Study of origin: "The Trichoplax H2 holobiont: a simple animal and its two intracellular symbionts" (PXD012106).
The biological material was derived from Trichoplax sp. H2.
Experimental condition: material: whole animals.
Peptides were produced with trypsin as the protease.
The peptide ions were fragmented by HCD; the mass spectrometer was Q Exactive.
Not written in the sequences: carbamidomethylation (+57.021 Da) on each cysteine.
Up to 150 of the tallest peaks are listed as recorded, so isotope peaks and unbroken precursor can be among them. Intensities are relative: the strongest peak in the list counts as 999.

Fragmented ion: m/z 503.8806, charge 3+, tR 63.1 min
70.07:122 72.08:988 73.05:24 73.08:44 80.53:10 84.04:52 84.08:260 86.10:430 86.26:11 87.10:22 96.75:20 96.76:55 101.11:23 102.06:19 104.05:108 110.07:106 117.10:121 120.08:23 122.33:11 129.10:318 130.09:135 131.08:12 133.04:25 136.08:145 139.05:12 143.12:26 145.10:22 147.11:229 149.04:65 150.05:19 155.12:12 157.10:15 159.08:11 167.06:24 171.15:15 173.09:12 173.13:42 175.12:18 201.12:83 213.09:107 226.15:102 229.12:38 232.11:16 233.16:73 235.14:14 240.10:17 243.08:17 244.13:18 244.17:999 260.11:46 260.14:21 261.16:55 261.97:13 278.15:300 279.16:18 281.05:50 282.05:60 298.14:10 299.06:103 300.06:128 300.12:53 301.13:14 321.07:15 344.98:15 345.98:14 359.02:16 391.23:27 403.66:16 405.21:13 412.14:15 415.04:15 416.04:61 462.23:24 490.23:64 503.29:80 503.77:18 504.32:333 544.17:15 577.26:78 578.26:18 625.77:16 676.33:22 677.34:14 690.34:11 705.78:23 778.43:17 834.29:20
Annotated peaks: 70.07 -> imm P | 72.08 -> imm V | 73.08 -> imm V iso1 | 84.08 -> imm K-NH3 | 101.11 -> imm K | 104.05 -> imm M | 110.07 -> imm H | 129.10 -> y1-H2O | 130.09 -> y1-NH3 | 133.04 -> imm C(cam) | 136.08 -> imm Y | 147.11 -> y1 | 232.11 -> a2 | 260.11 -> b2 | 260.14 -> y2-H2O | 278.15 -> y2 | 279.16 -> y2 iso1 | 300.12 -> internal SPD | 490.23 -> y4 | 577.26 -> y5 | 625.77 -> y10++ | 676.33 -> y6 | 705.78 -> y11++ | 834.29 -> b6
Sequence: VCCNHYVSPDMK
ID confidence: 0.99
Runners-up: n/a
Modifications: only the fixed ones
Elemental formula: C62H96N18O20S3
Precursor mass error: -0.7 ppm
Bond coverage: 7 of 11
Precursor neutral mass: 1508.620 Da